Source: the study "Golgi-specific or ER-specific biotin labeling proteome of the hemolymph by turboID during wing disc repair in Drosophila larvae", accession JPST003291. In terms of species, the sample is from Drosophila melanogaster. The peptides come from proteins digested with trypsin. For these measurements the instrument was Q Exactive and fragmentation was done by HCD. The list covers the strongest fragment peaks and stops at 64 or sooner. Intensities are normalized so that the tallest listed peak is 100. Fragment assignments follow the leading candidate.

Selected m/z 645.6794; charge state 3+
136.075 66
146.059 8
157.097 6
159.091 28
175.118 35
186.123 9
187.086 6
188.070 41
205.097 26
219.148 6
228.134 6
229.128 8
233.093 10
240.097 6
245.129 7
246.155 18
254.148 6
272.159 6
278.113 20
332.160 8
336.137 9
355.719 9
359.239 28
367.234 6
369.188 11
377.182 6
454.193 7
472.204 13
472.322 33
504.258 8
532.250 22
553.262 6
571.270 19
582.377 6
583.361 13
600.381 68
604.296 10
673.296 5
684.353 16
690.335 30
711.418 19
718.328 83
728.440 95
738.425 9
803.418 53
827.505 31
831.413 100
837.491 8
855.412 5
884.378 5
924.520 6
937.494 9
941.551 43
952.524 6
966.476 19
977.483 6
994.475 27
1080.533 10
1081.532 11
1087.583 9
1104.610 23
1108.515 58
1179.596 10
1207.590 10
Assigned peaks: y1+ +R (175.12); y2+ +A (246.16); y3+ +L (359.24); y4+ +I (472.32); y5+ +Q (600.38); y6+ +Q (728.44); y7+ +V (827.51); y8+ +N (941.55); y9+ +Y (1104.61); b3+ +[Delta:H(2)C(2)]-RGE (369.19); b4+ +Y (532.25); b5+ +W (718.33); b6+ +I (831.41); b7+ +Y (994.48); b8+ +N (1108.52); b9+ +V (1207.59); b9++ (604.30); y2-NH3+ (229.13); y6-NH3+ (711.42); y8-NH3+ (924.52); y9-NH3+ (1087.58); a4+ (504.26); a5+ (690.34); a6+ (803.42); a7+ (966.48); a9+ (1179.60); VQ internal (228.13); YN internal (278.11); YNV internal (377.18); imm Y (136.08); imm W (159.09)
Interpretation: [Delta:H(2)C(2)]-RGEYWIYNVQQILAR
Match confidence: 70%
Alternatives: another sequence or form - 30%